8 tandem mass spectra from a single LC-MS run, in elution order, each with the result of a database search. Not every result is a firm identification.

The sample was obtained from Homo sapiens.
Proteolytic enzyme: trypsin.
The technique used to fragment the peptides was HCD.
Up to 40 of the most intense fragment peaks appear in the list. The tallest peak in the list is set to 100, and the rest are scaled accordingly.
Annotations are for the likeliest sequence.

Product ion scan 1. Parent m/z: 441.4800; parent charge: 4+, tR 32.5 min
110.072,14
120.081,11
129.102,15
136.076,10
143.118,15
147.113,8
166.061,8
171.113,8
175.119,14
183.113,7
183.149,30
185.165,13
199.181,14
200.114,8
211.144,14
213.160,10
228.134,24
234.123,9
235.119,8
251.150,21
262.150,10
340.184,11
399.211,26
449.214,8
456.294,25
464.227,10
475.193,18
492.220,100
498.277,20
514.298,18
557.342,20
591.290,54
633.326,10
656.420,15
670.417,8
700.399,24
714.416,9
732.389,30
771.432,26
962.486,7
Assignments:
175.119,y1+ +R
262.150,y2+ +S
399.211,y3+ +H
498.277,y4+ +V
732.389,y6+ +PH
962.486,y8+ +ET
200.114,b1+ +(carb)-R
492.220,b3+ +YE
591.290,b4+ +V
475.193,b3-NH3+
464.227,a3+
183.149,internal PL-CO
211.144,internal PL
235.119,internal PH
340.184,internal PLE
110.072,immonium H
136.076,immonium Y
Assignment: (carb)-RYEVPLETPHVHSR (confident, 99%)

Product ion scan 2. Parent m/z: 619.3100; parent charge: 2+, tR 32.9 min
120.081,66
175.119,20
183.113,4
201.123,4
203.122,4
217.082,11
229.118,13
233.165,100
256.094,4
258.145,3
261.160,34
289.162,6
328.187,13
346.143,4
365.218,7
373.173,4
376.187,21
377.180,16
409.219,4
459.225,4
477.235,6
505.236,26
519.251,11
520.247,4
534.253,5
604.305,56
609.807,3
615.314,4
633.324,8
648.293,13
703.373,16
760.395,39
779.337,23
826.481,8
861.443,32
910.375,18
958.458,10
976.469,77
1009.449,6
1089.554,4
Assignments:
175.119,y1+ +R
377.180,y3+ +SD
505.236,y4+ +Q
604.305,y5+ +V
703.373,y6+ +V
760.395,y7+ +G
861.443,y8+ +T
976.469,y9+ +D
1089.554,y10+ +L
261.160,b2+ +FL
376.187,b3+ +D
477.235,b4+ +T
534.253,b5+ +G
633.324,b6+ +V
958.458,y9-H2O+
459.225,b4-H2O+
615.314,b6-H2O+
233.165,a2+
609.807,precursor-H2O++
201.123,internal LD-CO
217.082,internal DT
229.118,internal LD
258.145,internal TGV
373.173,internal DTGV
120.081,immonium F
Assignment: FLDTGVVQSDR as its M+1 isotope (fairly confident, 90%)

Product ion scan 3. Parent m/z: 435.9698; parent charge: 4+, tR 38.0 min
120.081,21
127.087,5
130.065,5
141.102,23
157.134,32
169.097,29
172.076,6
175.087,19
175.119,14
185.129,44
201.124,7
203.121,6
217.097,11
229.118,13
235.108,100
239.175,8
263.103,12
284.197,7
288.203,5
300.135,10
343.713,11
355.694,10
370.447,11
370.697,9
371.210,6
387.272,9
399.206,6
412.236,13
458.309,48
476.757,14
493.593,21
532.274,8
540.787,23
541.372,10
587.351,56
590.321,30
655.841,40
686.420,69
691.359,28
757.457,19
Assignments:
175.119,y1+ +R
355.694,y6++
412.236,y7++ +L
476.757,y8++ +E
540.787,y9++ +Q
590.321,y10++ +V
655.841,y11++ +M
691.359,y12++ +A
493.593,y13+++ +P
370.447,y13++++
263.103,b2+ +DF
532.274,y9-NH3++
235.108,a2+
141.102,internal PA-CO
169.097,internal PA
399.206,internal PAMV
120.081,immonium F
370.697,y13++++ M+1
Assignment: DFPAMVQELHQGGRR (confident, 99%)

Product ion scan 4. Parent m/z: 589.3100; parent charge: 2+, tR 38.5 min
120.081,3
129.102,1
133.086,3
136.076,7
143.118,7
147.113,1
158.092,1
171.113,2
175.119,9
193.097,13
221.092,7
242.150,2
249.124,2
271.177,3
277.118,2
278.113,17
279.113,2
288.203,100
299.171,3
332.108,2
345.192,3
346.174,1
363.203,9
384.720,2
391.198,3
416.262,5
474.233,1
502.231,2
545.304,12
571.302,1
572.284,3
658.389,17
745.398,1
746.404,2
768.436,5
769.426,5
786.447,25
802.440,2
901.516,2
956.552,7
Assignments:
175.119,y1+ +R
288.203,y2+ +I
416.262,y3+ +Q
545.304,y4+ +E
658.389,y5+ +I
786.447,y6+ +Q
956.552,y8+ +GI
221.092,b2+ +GY
278.113,b3+ +G
391.198,b4+ +I
158.092,y1-NH3+
271.177,y2-NH3+
768.436,y6-H2O+
769.426,y6-NH3+
384.720,y6-H2O++
502.231,b5-NH3+
193.097,a2+
363.203,a4+
143.118,internal GI-CO
171.113,internal GI
242.150,internal IQ
299.171,internal GIQ
136.076,immonium Y
Assignment: GYGIQIEQIR as its M+1 isotope (fairly confident, 90%)

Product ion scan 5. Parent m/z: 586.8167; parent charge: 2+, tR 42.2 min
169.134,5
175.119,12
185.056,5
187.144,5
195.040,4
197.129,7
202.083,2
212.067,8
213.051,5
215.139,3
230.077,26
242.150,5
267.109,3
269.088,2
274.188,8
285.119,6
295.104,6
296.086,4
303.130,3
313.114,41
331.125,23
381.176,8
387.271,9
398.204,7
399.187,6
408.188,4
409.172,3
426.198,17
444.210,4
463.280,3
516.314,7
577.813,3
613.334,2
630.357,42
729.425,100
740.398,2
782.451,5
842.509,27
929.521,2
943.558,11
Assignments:
175.119,y1+ +R
274.188,y2+ +V
387.271,y3+ +L
516.314,y4+ +E
630.357,y5+ +N
729.425,y6+ +V
842.509,y7+ +I
943.558,y8+ +T
230.077,b2+ +N(deam)N
331.125,b3+ +T
444.210,b4+ +I
613.334,y5-NH3+
463.280,y8-H2O++
212.067,b2-H2O+
213.051,b2-NH3+
313.114,b3-H2O+
426.198,b4-H2O+
202.083,a2+
303.130,a3+
577.813,precursor-H2O++
187.144,internal TI-CO
197.129,internal TI-H2O
215.139,internal TI
Assignment: N(deam)NTIVNELVR (leaning, 80%); else NN(deam)TIVNELVR (doubtful, 20%)
Same sequence; the site is what is uncertain.

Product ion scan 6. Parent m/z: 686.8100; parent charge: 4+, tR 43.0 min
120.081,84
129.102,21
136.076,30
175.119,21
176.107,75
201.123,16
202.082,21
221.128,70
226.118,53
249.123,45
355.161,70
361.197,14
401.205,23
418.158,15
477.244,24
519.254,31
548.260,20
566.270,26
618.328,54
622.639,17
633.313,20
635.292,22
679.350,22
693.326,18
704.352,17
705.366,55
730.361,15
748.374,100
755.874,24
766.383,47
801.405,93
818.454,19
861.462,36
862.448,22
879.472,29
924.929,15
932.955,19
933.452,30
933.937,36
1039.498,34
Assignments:
175.119,y1+ +R
618.328,y5+
705.366,y6+ +S
818.454,y7+ +L
766.383,y13++
1039.498,y18++
693.326,y18+++
249.123,b2+ +FT
221.128,a2+
120.081,immonium F
Assignment: FTN(deam)SDTPTSFNHMDSDKLSGLWSR (leaning, 70%); else FTNSDTPTSFN(deam)HMDSDKLSGLWSR (doubtful, 15%); else other (doubtful, 15%)
Same sequence; the site is what is uncertain.
Another precursor seems to contribute: NHNSLLSLPQEPYSFSEPAQQAMR, charge 4, m/z 686.83; its peaks: b5+ 566.270, y5+ 633.313, b6+ 679.350, y6+ 704.352, y7+ 801.405, b8+ 879.472

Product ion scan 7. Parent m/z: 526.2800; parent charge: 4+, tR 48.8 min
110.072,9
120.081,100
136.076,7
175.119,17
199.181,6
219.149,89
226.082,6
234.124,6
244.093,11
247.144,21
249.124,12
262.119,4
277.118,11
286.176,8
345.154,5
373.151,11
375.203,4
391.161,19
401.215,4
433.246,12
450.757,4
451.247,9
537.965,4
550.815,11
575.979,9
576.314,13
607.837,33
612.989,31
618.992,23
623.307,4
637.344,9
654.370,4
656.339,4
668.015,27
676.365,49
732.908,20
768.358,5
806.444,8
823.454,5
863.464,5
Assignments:
175.119,y1+ +R
401.215,y3+ +PE
654.370,y5+ +PR
450.757,y7++ +FV
550.815,y9++ +SI
607.837,y10++ +N
676.365,y11++ +H
451.247,y11+++
732.908,y12++ +L
806.444,y13++ +F
537.965,y13+++
863.464,y14++ +N
575.979,y14+++
618.992,y15+++ +E
668.015,y16+++ +F
247.144,b2+ +VF
637.344,y5-NH3+
219.149,a2+
226.082,internal EN-H2O
234.124,internal NF-CO
244.093,internal EN
249.124,internal FE-CO
262.119,internal NF
277.118,internal FE
373.151,internal FEN-H2O
375.203,internal NFL
391.161,internal FEN
110.072,immonium H
120.081,immonium F
576.314,y14+++ M+1
Assignment: VFENFLHNSIFVPRPER as its M+1 isotope (fairly confident, 90%)

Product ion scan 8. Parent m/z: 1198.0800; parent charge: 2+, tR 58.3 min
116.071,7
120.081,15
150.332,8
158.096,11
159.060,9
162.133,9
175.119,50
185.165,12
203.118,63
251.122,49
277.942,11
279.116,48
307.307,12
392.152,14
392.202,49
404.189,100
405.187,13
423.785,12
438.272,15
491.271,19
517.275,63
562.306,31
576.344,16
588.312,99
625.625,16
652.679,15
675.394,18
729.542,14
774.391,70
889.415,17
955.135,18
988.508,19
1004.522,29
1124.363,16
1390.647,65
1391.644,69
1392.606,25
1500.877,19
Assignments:
175.119,y1+ +R
404.189,y3+ +ND
517.275,y4+ +I
588.312,y5+ +A
774.391,y6+ +W
889.415,y7+ +D
1390.647,y11+
279.116,b2+ +FM
392.202,b3+ +L
491.271,b4+ +V
675.394,b6+ +LA
1004.522,b9+ +SNQ
251.122,a2+
120.081,immonium F
1391.644,y11+ M+1
Assignment: FMLVLASNQPEQFDWAINDR as its M+1 isotope (fairly confident, 90%)